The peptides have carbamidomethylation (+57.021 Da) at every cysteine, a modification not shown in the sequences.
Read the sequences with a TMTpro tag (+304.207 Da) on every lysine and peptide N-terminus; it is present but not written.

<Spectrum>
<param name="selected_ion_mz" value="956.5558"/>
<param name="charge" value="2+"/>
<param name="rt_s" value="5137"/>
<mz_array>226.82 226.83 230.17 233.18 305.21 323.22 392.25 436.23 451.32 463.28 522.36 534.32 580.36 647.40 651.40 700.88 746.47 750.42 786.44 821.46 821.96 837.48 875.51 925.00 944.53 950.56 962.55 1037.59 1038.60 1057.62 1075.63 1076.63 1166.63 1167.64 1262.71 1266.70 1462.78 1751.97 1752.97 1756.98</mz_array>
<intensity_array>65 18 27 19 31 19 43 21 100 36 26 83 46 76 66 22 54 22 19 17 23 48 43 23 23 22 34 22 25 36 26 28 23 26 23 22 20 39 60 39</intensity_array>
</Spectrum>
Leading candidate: SAALVESLWAEK
Match confidence: 99%
Modified residues: only the fixed ones
Precursor mass error: +0.4 ppm
Bonds covered: 11 of 11
Order not fixed by the main ion series: none
Interpreted peaks: 451.32 y1 | 580.36 y2 | 651.40 y3 | 837.48 y4 | 950.56 y5 | 1037.59 y6 | 1166.63 y7 | 392.25 b1 | 463.28 b2 | 534.32 b3 | 647.40 b4 | 746.47 b5 | 875.51 b6 | 962.55 b7 | 1075.63 b8 | 944.53 b7-H2O | 1057.62 b8-H2O | 305.21 cleaved tag | 1038.60 y6 isotope | 1076.63 b8 isotope | 1167.64 y7 isotope

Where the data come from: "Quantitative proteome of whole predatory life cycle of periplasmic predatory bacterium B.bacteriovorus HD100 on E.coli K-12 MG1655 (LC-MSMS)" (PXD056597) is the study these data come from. Sample origin: Bdellovibrio bacteriovorus HD100. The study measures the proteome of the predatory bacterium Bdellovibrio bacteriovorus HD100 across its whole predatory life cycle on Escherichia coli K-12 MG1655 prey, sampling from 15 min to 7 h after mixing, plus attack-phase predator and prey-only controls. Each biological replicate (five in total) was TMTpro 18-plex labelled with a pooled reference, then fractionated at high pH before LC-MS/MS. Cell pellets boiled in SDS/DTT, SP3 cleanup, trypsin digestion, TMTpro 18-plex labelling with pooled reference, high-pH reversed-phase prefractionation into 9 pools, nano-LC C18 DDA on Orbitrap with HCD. Conditions of this sample: strain: HD100 and K-12 MG1655; material: cell pellet; genotype: wild type; medium: Ca/HEPES buffer. Digestion: trypsin. The mass spectrometer was Orbitrap Fusion Lumos.